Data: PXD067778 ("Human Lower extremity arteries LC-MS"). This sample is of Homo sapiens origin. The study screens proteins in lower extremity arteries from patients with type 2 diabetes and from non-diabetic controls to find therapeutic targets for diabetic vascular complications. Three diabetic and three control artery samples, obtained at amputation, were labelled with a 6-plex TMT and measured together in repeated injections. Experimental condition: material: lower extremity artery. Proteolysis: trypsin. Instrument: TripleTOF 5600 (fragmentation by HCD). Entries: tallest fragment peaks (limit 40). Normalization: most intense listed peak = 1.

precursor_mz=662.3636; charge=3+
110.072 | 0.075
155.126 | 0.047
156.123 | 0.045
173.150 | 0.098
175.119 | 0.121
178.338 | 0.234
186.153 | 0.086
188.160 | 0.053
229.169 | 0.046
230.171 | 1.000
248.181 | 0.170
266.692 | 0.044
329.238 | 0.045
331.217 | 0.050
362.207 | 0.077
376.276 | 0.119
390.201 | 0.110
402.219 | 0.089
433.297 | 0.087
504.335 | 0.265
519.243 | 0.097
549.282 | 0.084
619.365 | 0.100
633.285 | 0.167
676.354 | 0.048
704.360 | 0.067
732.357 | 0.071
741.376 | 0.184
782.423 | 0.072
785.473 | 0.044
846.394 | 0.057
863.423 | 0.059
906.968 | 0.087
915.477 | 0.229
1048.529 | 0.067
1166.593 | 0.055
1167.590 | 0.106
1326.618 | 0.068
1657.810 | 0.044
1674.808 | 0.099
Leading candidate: (tmt)-C(cam)ENVNK(tmt)YDAGK(tmt) - confident, 99%
PTMs: a TMT 6/10/11-plex tag on the N-terminus, carbamidomethylation on C1, a TMT 6/10/11-plex tag on K6 and a TMT 6/10/11-plex tag on K11 | Chemical formula: C77[13C]12H144N19[15N]3O26S | Calculated mass: 1984.0656 Da | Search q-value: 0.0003 | Protein: Titin (TTN, Q8WZ42) | Observed mass: 1984.069 Da | Order not shown by the fragments: none
Assignments:
whole tag: 230.17
a(1): 362.21
y(1): 376.28
b(1): 390.20
y(2): 433.30
y(3): 504.34
b(2): 519.24
y(4): 619.37
b(3): 633.29
a(4): 704.36
b(4): 732.36
b(8)^2: 741.38
y(5): 782.42
b(5): 846.39